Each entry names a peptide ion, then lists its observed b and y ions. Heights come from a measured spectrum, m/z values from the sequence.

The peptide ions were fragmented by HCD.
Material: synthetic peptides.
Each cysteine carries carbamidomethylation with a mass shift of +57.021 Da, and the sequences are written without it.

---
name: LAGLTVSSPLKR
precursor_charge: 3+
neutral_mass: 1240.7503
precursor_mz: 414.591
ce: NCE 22
masses: [887.531, 786.483, 687.415, 600.383, 564.840, 529.322, 513.351, 500.811, 444.269, 393.745, 344.211, 257.179, 242.150, 185.128]
heights: [2, 2, 8, 3, 54, 100, 3, 4, 23, 5, 2, 1, 5, 22]
ann: ["y(8)+", "y(7)+", "y(6)+", "y(5)+", "y(11)++", "y(10)++", "y(4)+", "y(9)++", "y(8)++", "y(7)++", "y(6)++", "y(4)++", "b(3)+", "b(2)+"]

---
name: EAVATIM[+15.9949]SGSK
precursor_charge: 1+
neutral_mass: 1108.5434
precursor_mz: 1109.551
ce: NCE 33
masses: [810.403, 739.365, 638.318, 585.324, 525.234, 472.240, 378.198, 371.193, 300.155, 291.166, 201.087]
heights: [51, 61, 52, 14, 100, 62, 85, 22, 46, 13, 19]
ann: ["y(8)+", "y(7)+", "y(6)+", "b(6)+", "y(5)+", "b(5)+", "y(4)+", "b(4)+", "b(3)+", "y(3)+", "b(2)+"]

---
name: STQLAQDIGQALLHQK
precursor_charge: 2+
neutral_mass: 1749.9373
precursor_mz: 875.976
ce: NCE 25
masses: [1604.839, 1476.781, 1434.806, 1339.722, 1321.722, 1250.685, 1226.638, 1122.627, 1113.553, 1042.516, 1007.600, 914.458, 894.516, 857.436, 837.494, 832.460, 802.923, 781.936, 744.352, 738.894, 717.907, 709.436, 661.365, 638.398, 629.325, 625.846, 525.314, 501.267, 430.230, 412.230, 317.146, 275.171, 189.087, 147.113]
heights: [4, 15, 17, 9, 68, 55, 9, 57, 11, 5, 46, 6, 100, 25, 12, 6, 4, 33, 32, 2, 34, 23, 30, 20, 15, 7, 34, 44, 46, 51, 55, 29, 3, 7]
ann: ["b(15)+", "b(14)+", "y(13)+", "b(13)+", "y(12)+", "y(11)+", "b(12)+", "y(10)+", "b(11)+", "b(10)+", "y(9)+", "b(9)+", "y(8)+", "b(8)+", "y(7)+", "y(15)++", "b(15)++", "y(14)++", "b(7)+", "b(14)++", "y(13)++", "y(6)+", "y(12)++", "y(5)+", "b(6)+", "y(11)++", "y(4)+", "b(5)+", "b(4)+", "y(3)+", "b(3)+", "y(2)+", "b(2)+", "y(1)+"]

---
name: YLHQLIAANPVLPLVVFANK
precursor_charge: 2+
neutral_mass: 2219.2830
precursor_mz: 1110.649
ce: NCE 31
masses: [1679.025, 1565.941, 1452.857, 1381.820, 1333.763, 1310.783, 1196.740, 1024.557, 1000.619, 972.575, 910.515, 887.535, 839.477, 768.440, 715.911, 677.398, 655.356, 610.843, 578.330, 561.309, 542.272, 479.261, 414.214, 332.193, 261.156]
heights: [11, 20, 34, 22, 22, 26, 60, 44, 20, 12, 30, 85, 44, 58, 9, 17, 100, 8, 42, 9, 81, 40, 65, 15, 21]
ann: ["y(16)+", "y(15)+", "y(14)+", "y(13)+", "b(12)+", "y(12)+", "y(11)+", "b(9)+", "y(9)+", "y(18)++", "b(8)+", "y(8)+", "b(7)+", "b(6)+", "b(13)++", "y(6)+", "b(5)+", "b(11)++", "y(5)+", "b(10)++", "b(4)+", "y(4)+", "b(3)+", "y(3)+", "y(2)+"]

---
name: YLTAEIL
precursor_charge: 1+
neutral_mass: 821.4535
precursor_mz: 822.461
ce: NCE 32
masses: [691.366, 578.282, 449.239, 378.202, 277.155, 245.186, 132.102]
heights: [11, 80, 33, 64, 100, 35, 12]
ann: ["b(6)+", "b(5)+", "b(4)+", "b(3)+", "b(2)+", "y(2)+", "y(1)+"]

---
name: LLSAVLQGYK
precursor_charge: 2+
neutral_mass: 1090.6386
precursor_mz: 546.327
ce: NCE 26
masses: [978.562, 865.478, 778.446, 707.409, 608.340, 495.256, 489.785, 484.313, 433.243, 385.245, 367.198, 314.207, 227.175, 147.113]
heights: [7, 100, 10, 11, 12, 5, 2, 2, 2, 1, 4, 5, 34, 2]
ann: ["y(9)+", "y(8)+", "y(7)+", "y(6)+", "y(5)+", "y(4)+", "y(9)++", "b(5)+", "y(8)++", "b(4)+", "y(3)+", "b(3)+", "b(2)+", "y(1)+"]

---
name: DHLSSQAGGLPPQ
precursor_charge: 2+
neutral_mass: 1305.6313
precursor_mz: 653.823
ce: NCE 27
masses: [1063.517, 966.464, 853.380, 796.358, 739.337, 668.300, 532.262, 453.209, 366.177, 341.182, 244.129, 147.076]
heights: [5, 50, 13, 1, 5, 2, 2, 2, 2, 100, 17, 4]
ann: ["b(11)+", "b(10)+", "b(9)+", "b(8)+", "b(7)+", "b(6)+", "b(11)++", "b(4)+", "b(3)+", "y(3)+", "y(2)+", "y(1)+"]